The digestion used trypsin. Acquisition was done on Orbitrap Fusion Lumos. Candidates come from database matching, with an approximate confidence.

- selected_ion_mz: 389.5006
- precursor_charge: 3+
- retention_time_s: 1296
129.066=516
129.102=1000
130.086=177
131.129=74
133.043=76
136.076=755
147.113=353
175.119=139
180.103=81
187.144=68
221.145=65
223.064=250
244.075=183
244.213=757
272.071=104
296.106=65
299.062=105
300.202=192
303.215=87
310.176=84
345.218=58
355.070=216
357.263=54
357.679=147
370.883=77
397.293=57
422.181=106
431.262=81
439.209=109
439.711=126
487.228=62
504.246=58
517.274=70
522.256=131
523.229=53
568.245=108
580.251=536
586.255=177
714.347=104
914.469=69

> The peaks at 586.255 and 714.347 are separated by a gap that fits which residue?
The residue matching the gap of 128.092 is lysine (K), residue mass 128.095.

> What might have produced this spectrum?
{"EC(cam)YKEM(ox)YK": "99%"}

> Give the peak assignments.
| m/z | ion |
|---|---|
| 129.102 | y1-H2O |
| 130.086 | y1-NH3 |
| 133.043 | immonium C(cam) |
| 136.076 | immonium Y |
| 147.113 | y1 |
| 272.071 | b2-H2O |
| 310.176 | y2 |
| 357.679 | y5 2+ |
| 439.209 | y6 2+ |
| 522.256 | y4-CH4SO |
| 568.245 | y4-H2O |
| 586.255 | y4 |
| 714.347 | y5 |

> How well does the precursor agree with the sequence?
Calculation gives m/z 389.5001, hence an error of +1.4 ppm.